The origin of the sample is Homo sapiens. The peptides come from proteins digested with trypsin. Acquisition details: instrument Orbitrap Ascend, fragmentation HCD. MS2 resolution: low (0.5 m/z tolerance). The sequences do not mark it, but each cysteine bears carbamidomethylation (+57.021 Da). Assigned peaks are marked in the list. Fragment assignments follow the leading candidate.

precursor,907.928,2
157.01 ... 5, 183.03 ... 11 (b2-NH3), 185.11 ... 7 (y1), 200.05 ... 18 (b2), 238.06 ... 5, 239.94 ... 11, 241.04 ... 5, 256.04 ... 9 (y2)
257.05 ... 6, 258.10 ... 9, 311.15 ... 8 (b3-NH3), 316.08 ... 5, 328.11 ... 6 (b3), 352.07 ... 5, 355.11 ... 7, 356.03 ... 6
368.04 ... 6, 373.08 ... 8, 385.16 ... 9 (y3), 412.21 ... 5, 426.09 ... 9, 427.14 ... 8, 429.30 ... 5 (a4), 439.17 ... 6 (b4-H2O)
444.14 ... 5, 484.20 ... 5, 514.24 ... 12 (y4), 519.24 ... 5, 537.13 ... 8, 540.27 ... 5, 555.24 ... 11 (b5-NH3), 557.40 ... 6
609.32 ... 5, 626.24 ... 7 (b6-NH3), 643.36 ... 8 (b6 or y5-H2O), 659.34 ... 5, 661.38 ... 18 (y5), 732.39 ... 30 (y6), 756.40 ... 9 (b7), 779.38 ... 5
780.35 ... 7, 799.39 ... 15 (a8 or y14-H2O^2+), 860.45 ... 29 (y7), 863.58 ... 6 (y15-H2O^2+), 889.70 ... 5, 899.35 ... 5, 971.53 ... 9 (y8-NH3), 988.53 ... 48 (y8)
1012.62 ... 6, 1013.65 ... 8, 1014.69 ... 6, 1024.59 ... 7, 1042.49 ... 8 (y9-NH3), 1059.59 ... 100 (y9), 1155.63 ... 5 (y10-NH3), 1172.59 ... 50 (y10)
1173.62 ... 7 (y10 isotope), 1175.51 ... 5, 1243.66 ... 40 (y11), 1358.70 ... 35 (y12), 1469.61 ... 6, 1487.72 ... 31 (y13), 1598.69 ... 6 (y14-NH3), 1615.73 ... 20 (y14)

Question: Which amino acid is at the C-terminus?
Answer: R (arginine).

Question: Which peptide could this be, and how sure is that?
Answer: {"AQQEDALAQQAFEEAR[Label:13C(6)15N(4)]": 0.99}